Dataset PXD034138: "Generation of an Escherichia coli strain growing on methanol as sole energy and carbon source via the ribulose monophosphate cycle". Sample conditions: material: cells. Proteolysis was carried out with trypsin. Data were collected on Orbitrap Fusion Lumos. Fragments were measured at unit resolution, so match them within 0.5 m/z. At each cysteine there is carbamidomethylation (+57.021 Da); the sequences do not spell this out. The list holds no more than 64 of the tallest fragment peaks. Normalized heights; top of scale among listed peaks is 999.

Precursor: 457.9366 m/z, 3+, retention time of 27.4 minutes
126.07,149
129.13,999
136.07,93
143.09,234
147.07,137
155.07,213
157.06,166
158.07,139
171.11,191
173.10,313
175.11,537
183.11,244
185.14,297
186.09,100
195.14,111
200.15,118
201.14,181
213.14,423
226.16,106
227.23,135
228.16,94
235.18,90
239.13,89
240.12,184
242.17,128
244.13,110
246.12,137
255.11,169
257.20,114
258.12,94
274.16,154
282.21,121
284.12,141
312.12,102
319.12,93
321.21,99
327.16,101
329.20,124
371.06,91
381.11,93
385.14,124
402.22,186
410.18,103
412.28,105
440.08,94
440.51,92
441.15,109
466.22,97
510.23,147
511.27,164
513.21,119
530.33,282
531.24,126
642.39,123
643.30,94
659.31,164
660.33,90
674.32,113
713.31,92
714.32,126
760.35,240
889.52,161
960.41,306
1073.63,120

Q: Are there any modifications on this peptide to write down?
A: No, nothing to report.

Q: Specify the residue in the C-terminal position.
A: Arginine, i.e. R.

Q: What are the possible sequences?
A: KAVLAETEQKVR (near certain)

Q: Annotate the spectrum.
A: 157.06: y1-H2O, 175.11: y1, 183.11: b2-NH3, 200.15: b2, 242.17: b5^2+, 274.16: y2, 402.22: y3, 412.28: b4, 466.22: b5-NH3, 530.33: y4, 531.24: y4 13C, 659.31: y5, 660.33: y5 13C, 713.31: b7, 760.35: y6, 889.52: y7, 960.41: y8, 1073.63: y9

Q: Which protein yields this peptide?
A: Fatty acid oxidation complex subunit alpha (fadB, Q8X8I2), residues 408 to 419.

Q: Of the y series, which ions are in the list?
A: y1, y2, y3, y4, y5, y6, y7, y8 and y9.

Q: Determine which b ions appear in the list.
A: b2, b4, b5 and b7.